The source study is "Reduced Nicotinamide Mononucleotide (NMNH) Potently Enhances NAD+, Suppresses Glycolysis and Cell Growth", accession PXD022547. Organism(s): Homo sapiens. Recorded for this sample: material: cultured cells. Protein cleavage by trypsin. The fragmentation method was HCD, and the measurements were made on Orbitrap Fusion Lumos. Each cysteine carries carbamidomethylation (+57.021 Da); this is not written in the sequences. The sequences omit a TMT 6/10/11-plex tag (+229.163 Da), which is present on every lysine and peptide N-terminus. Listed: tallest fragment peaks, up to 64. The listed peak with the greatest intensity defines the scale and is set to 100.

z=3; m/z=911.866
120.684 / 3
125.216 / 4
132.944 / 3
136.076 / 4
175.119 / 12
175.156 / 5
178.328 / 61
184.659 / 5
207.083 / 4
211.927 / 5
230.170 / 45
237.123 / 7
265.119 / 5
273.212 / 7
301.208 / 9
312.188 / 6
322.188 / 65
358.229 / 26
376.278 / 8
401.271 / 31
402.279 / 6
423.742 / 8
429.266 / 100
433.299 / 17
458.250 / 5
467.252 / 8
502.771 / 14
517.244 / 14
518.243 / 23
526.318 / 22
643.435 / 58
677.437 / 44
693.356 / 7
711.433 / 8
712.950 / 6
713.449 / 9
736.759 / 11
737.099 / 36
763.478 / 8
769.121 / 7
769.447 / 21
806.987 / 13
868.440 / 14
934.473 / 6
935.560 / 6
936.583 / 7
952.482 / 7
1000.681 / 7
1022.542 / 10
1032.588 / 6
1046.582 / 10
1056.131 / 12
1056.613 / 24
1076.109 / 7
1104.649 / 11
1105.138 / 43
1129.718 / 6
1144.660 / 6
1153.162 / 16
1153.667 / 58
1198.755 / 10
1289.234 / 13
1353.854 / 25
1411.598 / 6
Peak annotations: 376.28 (y1 +K); 433.30 (y2 +G); 643.44 (y4 +PI); 1000.68 (y5 +K); 1353.85 (y8 +PQQ); 677.44 (y8 2+); 712.95 (y9 2+ +A); 763.48 (y10 2+ +T); 806.99 (y11 2+ +S); 935.56 (y14 2+ +SAV); 1056.13 (y17 2+ +PSG); 1104.65 (y18 2+ +P); 1153.16 (y19 2+ +P); 301.21 (b1 +A); 358.23 (b2 +G); 429.27 (b3 +A); 526.32 (b4 +P); 1022.54 (b10); 1144.66 (y19-NH3 2+); 273.21 (a1); 401.27 (a3); 711.43 (int PQQK); 230.17 (cleaved tag); 713.45 (y9 2+ isotope)
Plausible peptides:
#1 AGAPPPSGSAVSTAPQQKPIGK, confident
PTMs: only the fixed ones
Molecular formula: C113[13C]12H208N29[15N]3O35
Share of listed intensity explained: 47%
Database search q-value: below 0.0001
From protein: SRSF protein kinase 2 (SRPK2, P78362)
Precursor neutral mass: 2732.576 Da
Order not shown by the fragments: P6-G8, S9-A10, P15-Q17, P19-I20